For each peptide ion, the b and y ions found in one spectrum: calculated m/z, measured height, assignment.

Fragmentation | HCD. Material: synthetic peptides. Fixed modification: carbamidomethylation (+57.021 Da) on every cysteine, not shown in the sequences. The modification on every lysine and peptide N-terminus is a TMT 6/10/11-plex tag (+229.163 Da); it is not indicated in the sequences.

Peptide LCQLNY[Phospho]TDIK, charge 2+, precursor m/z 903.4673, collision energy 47
<pre>
  343.2543 (1000) [b1]
  376.2757 (900) [y1]
  489.3598 (750) [y2]
  503.2849 (790) [b2]
  604.3867 (150) [y3]
  631.3435 (600) [b3]
  705.4344 (100) [y4]
  744.4276 (200) [b4]
  858.4705 (220) [b5]
  1317.5748 (30) [b8]
</pre>

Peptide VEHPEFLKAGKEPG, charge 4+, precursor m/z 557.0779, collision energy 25
<pre>
  173.0921 (30) [y2]
  298.1737 (60) [b3++]
  411.2214 (130) [b5++]
  458.2812 (80) [b2]
  480.2868 (60) [b8+++]
  484.7556 (50) [b6++]
  503.9659 (40) [b9+++]
  522.9730 (20) [b10+++]
  544.3238 (1000) [y11+++]
  572.8582 (90) [y7++]
  595.3401 (500) [b3]
  629.4002 (60) [y8++]
  642.0590 (10) [b11+++]
  685.0732 (20) [b12+++]
  702.9344 (190) [y9++]
  716.4140 (40) [y5]
  717.4241 (20) [b13+++]
  767.4557 (30) [y10++]
  787.4511 (30) [y6]
  815.9821 (50) [y11++]
</pre>

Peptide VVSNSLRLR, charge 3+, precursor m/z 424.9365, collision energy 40
<pre>
  175.1190 (1000) [y1]
  222.6557 (40) [y3++]
  279.1977 (60) [y4++]
  288.2030 (360) [y2]
  322.7137 (70) [y5++]
  329.2386 (870) [b1]
  423.2512 (90) [y7++]
  428.3070 (630) [b2]
  444.3041 (50) [y3]
  472.7854 (330) [y8++]
  493.3032 (70) [b7++]
  515.3391 (340) [b3]
  629.3820 (220) [b4]
  716.4140 (170) [b5]
  829.4981 (200) [b6]
  845.4952 (120) [y7]
  944.5636 (60) [y8]
</pre>

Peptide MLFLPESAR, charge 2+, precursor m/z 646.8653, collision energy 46
<pre>
  175.1190 (780) [y1]
  246.1561 (120) [y2]
  280.1454 (10) [y5++]
  333.1881 (240) [y3]
  361.2107 (930) [b1]
  462.2307 (30) [y4]
  474.2948 (1000) [b2]
  559.2834 (290) [y5]
  621.3632 (900) [b3]
  672.3675 (80) [y6]
  734.4473 (270) [b4]
  819.4359 (70) [y7]
  932.5200 (70) [y8]
  960.5426 (10) [b6]
</pre>

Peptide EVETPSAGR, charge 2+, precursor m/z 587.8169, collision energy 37
<pre>
  175.1190 (130) [y1]
  232.1404 (10) [y2]
  303.1775 (10) [y3]
  359.2128 (90) [b1]
  458.2812 (40) [b2]
  487.2623 (40) [y5]
  587.3238 (180) [b3]
  588.3100 (1000) [y6]
  688.3715 (130) [b4]
  717.3526 (40) [y7]
  816.4210 (90) [y8]
  872.4563 (40) [b6]
  943.4934 (20) [b7]
  1000.5148 (40) [b8]
</pre>

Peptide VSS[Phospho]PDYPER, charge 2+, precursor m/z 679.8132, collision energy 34
<pre>
  175.1190 (250) [y1]
  304.1616 (10) [y2]
  329.2386 (200) [b1]
  401.2143 (200) [y3]
  416.2707 (70) [b2]
  564.2776 (1000) [y4]
  583.2690 (10) [b3]
  680.3218 (280) [b4]
  776.3574 (300) [y6]
  795.3487 (140) [b5]
  958.4120 (40) [b6]
</pre>

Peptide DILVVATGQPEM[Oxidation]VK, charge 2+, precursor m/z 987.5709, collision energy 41
<pre>
  345.1971 (1000) [b1]
  376.2757 (430) [y1]
  458.2812 (760) [b2]
  475.3441 (160) [y2]
  571.3653 (1000) [b3]
  622.3796 (20) [y3]
  670.4337 (680) [b4]
  769.5021 (270) [b5]
  840.5392 (130) [b6]
  848.4749 (40) [y5]
  941.5869 (30) [b7]
  998.6083 (20) [b8]
  1126.6670 (30) [b9]
</pre>

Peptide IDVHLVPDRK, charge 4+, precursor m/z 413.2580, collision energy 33
<pre>
  266.6920 (180) [y2++]
  324.2055 (10) [y3++]
  343.2543 (50) [b1]
  347.7079 (260) [b4++]
  365.2275 (510) [y7+++]
  372.7319 (240) [y4++]
  376.2757 (50) [y1]
  398.2503 (190) [y8+++]
  404.2499 (80) [b5++]
  422.2661 (400) [y5++]
  453.7841 (30) [b6++]
  458.2812 (810) [b2]
  478.8082 (1000) [y6++]
  547.3376 (110) [y7++]
  557.3496 (270) [b3]
  654.3853 (20) [y9++]
  694.4086 (30) [b4]
  744.4565 (20) [y4]
</pre>